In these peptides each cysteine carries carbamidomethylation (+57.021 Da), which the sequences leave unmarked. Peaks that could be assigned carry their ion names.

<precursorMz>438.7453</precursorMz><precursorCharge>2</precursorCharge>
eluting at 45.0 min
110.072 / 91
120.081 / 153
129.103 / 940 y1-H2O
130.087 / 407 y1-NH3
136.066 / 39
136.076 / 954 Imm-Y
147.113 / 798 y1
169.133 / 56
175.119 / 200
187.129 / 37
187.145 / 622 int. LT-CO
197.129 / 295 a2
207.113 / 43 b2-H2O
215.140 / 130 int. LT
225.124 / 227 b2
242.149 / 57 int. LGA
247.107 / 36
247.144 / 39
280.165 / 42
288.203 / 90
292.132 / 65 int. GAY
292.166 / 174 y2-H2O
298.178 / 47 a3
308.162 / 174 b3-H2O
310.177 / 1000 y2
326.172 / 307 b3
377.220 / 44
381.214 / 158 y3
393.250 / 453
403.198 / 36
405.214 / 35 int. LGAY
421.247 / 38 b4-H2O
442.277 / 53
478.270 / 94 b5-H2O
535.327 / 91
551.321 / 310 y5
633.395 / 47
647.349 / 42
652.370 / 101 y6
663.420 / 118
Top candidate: (-17.03)-QLTLGAYK [99%]
Theoretical neutral mass: 875.4753 Da | Cleavages seen: 5 of 7 | Protein match: YEATS domain-containing protein 4 (YEATS4, O95619) | Residues: 160-167 | Organism: Homo sapiens | Measured neutral mass: 875.476 Da | Residues whose order the peaks leave open: Q1-L2, L4-G5

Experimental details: The biological material was derived from Homo sapiens. Proteolysis was carried out with trypsin. Fragmentation: HCD.